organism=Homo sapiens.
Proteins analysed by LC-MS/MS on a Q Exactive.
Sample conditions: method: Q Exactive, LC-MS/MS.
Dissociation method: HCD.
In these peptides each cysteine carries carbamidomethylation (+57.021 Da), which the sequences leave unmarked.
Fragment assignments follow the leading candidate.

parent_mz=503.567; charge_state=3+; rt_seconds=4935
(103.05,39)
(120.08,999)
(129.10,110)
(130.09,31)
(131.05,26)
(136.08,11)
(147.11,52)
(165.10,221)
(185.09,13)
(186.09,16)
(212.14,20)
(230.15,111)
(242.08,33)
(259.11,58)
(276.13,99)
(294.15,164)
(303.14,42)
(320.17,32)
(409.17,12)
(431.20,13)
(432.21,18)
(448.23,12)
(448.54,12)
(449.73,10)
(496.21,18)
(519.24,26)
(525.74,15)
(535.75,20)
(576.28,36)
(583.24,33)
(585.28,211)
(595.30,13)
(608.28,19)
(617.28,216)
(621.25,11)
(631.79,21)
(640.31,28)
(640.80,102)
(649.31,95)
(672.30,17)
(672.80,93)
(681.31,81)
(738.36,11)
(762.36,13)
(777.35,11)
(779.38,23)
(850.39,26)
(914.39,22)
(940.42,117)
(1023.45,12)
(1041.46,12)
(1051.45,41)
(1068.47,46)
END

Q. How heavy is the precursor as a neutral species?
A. That works out to 1507.679 Da: (m/z − 1.00728) × 3.

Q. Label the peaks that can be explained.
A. y1 147.11, y2 294.15, y3 409.17, y4 496.21, y5 583.24, y8 914.39, y9 2+ 535.75, y10 2+ 617.28, y11 2+ 681.31, b2 276.13, b4 595.30, b6 779.38, b10 2+ 608.28, y1-H2O 129.10, y1-NH3 130.09, y2-CH4SO 230.15, y4-CH4SO 432.21, y5-CH4SO 519.24, y8-CH4SO 850.39, y10-CH4SO 2+ 585.28, y11-CH4SO 2+ 649.31, y11-H2O 2+ 672.30, b2-NH3 259.11, b6-NH3 762.36, int. PS 185.09, int. YR 320.17, int. QYR 448.23, int. PSFSSD 621.25, imm. F 120.08, imm. Y 136.08

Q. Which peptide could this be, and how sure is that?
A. FQYRPSFSSDM[Oxidation]K (firm)

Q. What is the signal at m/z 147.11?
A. m/z 147.11 is assigned as y1, that is, the last residue (K), charge 1+.

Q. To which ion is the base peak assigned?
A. The signal at m/z 120.08 is annotated imm. F: the immonium ion of phenylalanine.

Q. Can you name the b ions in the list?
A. b2, b4, b6 and b10.